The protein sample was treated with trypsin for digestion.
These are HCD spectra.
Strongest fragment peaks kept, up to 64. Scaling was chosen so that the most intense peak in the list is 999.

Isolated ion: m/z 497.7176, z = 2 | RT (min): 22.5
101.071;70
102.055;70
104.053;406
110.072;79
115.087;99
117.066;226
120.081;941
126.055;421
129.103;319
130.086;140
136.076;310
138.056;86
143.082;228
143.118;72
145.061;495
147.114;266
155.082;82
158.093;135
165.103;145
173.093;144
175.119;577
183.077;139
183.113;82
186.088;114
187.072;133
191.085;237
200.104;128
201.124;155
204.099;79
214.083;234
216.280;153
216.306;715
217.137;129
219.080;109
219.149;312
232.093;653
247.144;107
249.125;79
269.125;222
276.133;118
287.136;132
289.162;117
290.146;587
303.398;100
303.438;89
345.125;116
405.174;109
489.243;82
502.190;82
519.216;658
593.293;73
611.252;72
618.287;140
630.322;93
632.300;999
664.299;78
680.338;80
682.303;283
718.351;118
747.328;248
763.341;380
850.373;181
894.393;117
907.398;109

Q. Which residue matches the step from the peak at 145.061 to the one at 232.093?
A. The gap comes to 87.032. The residue that fits is serine (S), residue mass 87.032.

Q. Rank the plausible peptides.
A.
- SGSMLNDDR (confidence 99%)

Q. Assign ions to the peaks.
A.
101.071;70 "?"
102.055;70 "?"
104.053;406 "imm(M)"
110.072;79 "?"
115.087;99 "?"
117.066;226 "a2"
120.081;941 "?"
126.055;421 "?"
129.103;319 "?"
130.086;140 "?"
136.076;310 "?"
138.056;86 "?"
143.082;228 "?"
143.118;72 "?"
145.061;495 "b2"
147.114;266 "?"
155.082;82 "?"
158.093;135 "y1-17"
165.103;145 "?"
173.093;144 "?"
175.119;577 "y1"
183.077;139 "?"
183.113;82 "?"
186.088;114 "?"
187.072;133 "?"
191.085;237 "internal SM-28"
200.104;128 "?"
201.124;155 "?"
204.099;79 "a3"
214.083;234 "b3-18"
216.280;153 "?"
216.306;715 "?"
217.137;129 "?"
219.080;109 "internal SM"
219.149;312 "?"
232.093;653 "b3"
247.144;107 "?"
249.125;79 "?"
269.125;222 "?"
276.133;118 "?"
287.136;132 "?"
289.162;117 "?"
290.146;587 "y2"
303.398;100 "?"
303.438;89 "?"
345.125;116 "b4-18"
405.174;109 "y3"
489.243;82 "?"
502.190;82 "y4-17"
519.216;658 "y4"
593.293;73 "?"
611.252;72 "?"
618.287;140 "?"
630.322;93 "?"
632.300;999 "y5"
664.299;78 "?"
680.338;80 "?"
682.303;283 "?"
718.351;118 "?"
747.328;248 "?"
763.341;380 "y6"
850.373;181 "y7"
894.393;117 "?"
907.398;109 "y8"

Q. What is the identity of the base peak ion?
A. The ion y5 gives the peak at m/z 632.300; it corresponds to the last 5 residues (LNDDR), charge 1+.

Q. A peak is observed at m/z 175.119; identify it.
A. m/z 175.119 represents y1, namely the last residue (R), charge 1+.

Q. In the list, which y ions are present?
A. y1, y2, y3, y4, y5, y6, y7 and y8.

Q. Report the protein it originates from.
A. Calcium-activated chloride channel regulator 1 (Clca1, Q9D7Z6, Mus musculus), residues 315 to 323.